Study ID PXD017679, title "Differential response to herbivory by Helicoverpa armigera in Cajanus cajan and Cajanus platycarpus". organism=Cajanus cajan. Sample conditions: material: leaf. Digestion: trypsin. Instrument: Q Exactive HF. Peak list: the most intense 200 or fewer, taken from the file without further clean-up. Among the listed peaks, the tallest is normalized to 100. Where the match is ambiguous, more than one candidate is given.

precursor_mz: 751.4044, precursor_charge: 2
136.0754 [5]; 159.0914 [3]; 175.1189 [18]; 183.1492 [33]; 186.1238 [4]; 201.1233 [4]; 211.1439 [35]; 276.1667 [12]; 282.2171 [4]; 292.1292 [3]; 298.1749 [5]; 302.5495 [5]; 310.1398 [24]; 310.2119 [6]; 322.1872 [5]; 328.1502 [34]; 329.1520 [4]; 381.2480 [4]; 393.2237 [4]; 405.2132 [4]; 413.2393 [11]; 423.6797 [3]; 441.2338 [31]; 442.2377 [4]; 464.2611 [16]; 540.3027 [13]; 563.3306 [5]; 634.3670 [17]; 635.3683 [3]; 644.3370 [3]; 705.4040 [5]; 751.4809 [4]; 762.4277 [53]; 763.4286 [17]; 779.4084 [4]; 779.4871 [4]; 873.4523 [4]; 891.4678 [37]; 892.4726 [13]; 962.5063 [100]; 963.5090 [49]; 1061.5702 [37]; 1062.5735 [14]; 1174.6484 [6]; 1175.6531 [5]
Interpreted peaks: 175.1189 (y1 +R) | 322.1872 (y2 +F) | 393.2237 (y3 +A) | 464.2611 (y4 +A) | 563.3306 (y5 +V) | 634.3670 (y6 +A) | 705.4040 (y7 +A) | 762.4277 (y8 +G) | 891.4678 (y9 +E) | 962.5063 (y10 +A) | 1061.5702 (y11 +V) | 1174.6484 (y12 +L) | 328.1502 (b3 +[Acetyl]-TSP) | 441.2338 (b4 +L) | 540.3027 (b5 +V) | 873.4523 (y9-H2O) | 310.1398 (b3-H2O) | 413.2393 (a4) | 183.1492 (int PL-CO) | 211.1439 (int PL) | 298.1749 (int SPL) | 310.2119 (int PLV) | 381.2480 (int PLVA) | 329.1520 (b3 M+1) | 442.2377 (b4 M+1) | 635.3683 (y6 M+1) | 763.4286 (y8 M+1) | 892.4726 (y9 M+1) | 963.5090 (y10 M+1) | 1062.5735 (y11 M+1) | 1175.6531 (y12 M+1)
Peptide matches:
#1 [Acetyl]-TSPLVAEGAAVAAFR [99%]
PTMs: acetylation on the N-terminus
Elemental formula: C67H108N18O21
Theoretical neutral mass: 1500.7936 Da
Cleavages seen: 12 of 14
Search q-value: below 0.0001
Source protein: Pyridoxal phosphate homeostasis protein (KK1_025918, A0A151SBP8)
Species: Cajanus cajan
Precursor neutral mass: 1500.794 Da
Residues the ladder does not order: T1-P3